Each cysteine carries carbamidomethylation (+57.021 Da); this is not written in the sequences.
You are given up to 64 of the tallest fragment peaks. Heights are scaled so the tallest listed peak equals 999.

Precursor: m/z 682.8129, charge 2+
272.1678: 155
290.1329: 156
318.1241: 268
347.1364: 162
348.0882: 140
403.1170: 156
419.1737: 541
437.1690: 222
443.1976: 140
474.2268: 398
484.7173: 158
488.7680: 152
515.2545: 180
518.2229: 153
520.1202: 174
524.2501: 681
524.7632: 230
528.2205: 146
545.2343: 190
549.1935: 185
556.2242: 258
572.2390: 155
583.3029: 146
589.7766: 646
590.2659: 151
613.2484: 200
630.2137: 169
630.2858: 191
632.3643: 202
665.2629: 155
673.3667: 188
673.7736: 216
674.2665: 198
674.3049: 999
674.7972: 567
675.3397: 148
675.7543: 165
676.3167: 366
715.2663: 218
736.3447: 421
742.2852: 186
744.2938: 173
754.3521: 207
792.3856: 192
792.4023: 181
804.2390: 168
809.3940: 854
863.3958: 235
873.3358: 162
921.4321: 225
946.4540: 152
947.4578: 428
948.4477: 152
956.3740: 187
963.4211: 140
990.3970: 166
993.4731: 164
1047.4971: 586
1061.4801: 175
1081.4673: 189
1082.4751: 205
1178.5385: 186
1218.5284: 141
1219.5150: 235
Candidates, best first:
#1 WMTHGEFTVEK (confidence 99%)
Formula: C62H89N15O18S; Backbone bonds with an ion: 9 of 10; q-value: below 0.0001; Observed mass: 1363.611 Da; Residues the ladder does not order: F7-T8
Explained peaks:
809.3940,y7
946.4540,y8 +H
1047.4971,y9 +T
524.2501,y9^2
1178.5385,y10 +M
589.7766,y10^2
318.1241,b2 +WM
419.1737,b3 +T
556.2242,b4 +H
613.2484,b5 +G
742.2852,b6 +E
990.3970,b8 +FT
545.2343,b9^2 +V
1218.5284,b10 +E
792.3856,y7-17
515.2545,y9-18^2
290.1329,a2
674.3049,precursor-17^2

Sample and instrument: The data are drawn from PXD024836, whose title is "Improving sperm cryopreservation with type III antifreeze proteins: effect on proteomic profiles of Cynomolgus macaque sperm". Recorded for this sample: organism: Macaca fascicularis; material: sperm. Proteins were digested with trypsin. Which instrument? timsTOF Pro.